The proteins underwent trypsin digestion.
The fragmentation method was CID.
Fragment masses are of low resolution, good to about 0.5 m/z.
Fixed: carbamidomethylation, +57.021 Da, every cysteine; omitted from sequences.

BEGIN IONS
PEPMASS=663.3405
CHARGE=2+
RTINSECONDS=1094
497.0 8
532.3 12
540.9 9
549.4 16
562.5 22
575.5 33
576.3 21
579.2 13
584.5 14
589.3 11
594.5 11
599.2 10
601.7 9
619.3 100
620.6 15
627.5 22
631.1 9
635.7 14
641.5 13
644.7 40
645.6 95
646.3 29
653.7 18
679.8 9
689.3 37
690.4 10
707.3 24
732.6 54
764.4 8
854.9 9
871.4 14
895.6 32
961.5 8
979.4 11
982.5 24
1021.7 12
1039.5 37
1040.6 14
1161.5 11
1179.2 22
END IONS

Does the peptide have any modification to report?
The answer is no.

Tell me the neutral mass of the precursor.
Applying (m/z − 1.00728) × 2 yields 1324.666 Da.

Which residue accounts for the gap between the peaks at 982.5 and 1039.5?
For a gap of 57.0, the match is glycine (G), with residue mass 57.0.

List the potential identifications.
ASQGSYIGSQTVK
How sure: near certain

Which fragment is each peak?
[(562.5, "y5"), (575.5, "y11-H2O++"), (584.5, "y11++"), (619.3, "y6"), (689.3, "b7-H2O"), (690.4, "b7-H2O M+1"), (707.3, "b7"), (732.6, "y7"), (764.4, "b8"), (895.6, "y8"), (961.5, "b10-H2O"), (979.4, "b10"), (982.5, "y9"), (1039.5, "y10"), (1040.6, "y10 M+1"), (1161.5, "b12-H2O")]

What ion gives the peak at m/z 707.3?
m/z 707.3 is labelled b7, which refers to the first 7 residues (ASQGSYI), charge 1+.